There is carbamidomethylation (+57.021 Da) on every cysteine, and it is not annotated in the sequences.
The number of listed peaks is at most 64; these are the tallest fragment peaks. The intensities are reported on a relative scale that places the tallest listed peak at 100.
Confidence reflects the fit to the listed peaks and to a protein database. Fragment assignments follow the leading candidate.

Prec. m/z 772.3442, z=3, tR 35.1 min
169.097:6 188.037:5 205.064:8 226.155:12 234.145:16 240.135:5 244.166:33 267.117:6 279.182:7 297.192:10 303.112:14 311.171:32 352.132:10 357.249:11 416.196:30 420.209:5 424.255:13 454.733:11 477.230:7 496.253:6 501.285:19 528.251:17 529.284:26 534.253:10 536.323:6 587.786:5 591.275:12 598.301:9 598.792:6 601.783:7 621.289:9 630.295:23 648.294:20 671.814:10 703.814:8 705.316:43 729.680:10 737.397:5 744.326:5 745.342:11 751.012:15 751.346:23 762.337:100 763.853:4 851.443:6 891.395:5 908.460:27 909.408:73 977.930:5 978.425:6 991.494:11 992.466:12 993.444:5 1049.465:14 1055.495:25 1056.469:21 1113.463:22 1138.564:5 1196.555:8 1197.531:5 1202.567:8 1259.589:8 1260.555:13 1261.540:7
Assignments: [(169.097, "internal PA"), (205.064, "internal GM[Oxidation]"), (226.155, "b2"), (234.145, "y2"), (240.135, "internal APA"), (279.182, "b3-H2O"), (297.192, "b3"), (311.171, "internal APAA"), (352.132, "internal GM[Oxidation]F"), (420.209, "y4"), (454.733, "b12 2+"), (477.230, "y5"), (528.251, "b13 2+"), (534.253, "y6"), (536.323, "b6"), (591.275, "y7"), (601.783, "b14 2+"), (621.289, "b15-H2O 2+"), (630.295, "b15 2+"), (648.294, "y8"), (703.814, "b16 2+"), (705.316, "y9"), (737.397, "b9"), (744.326, "y10-H2O"), (751.012, "precursor-CH4SO 3+"), (751.346, "precursor-CH4SO 3+ isotope"), (762.337, "y10"), (851.443, "b11"), (891.395, "b21 2+"), (908.460, "b12"), (909.408, "y11"), (991.494, "b13-CH4SO"), (1049.465, "y13-CH4SO"), (1055.495, "b13"), (1113.463, "y13"), (1138.564, "b14-CH4SO"), (1202.567, "b14"), (1259.589, "b15")]
Call: KPAPAASGGGGGM[Oxidation]FGM[Oxidation]FGGGGGGGESK
Conf.: 99%
Calculated monoisotopic mass: 2314.0107 Da
Bonds covered: 18 of 26
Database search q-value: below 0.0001
Protein's organism: Ectocarpus siliculosus

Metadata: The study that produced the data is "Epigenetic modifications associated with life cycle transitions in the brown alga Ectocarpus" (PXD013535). Taxon: Ectocarpus siliculosus. Experimental condition: strain: Ec32; material: histones from isolated nuclei; extract: acid-extracted histones, SDS-PAGE gel band, protease digest. Proteins were cut into peptides with trypsin. Data were collected with HCD fragmentation on Q Exactive HF-X.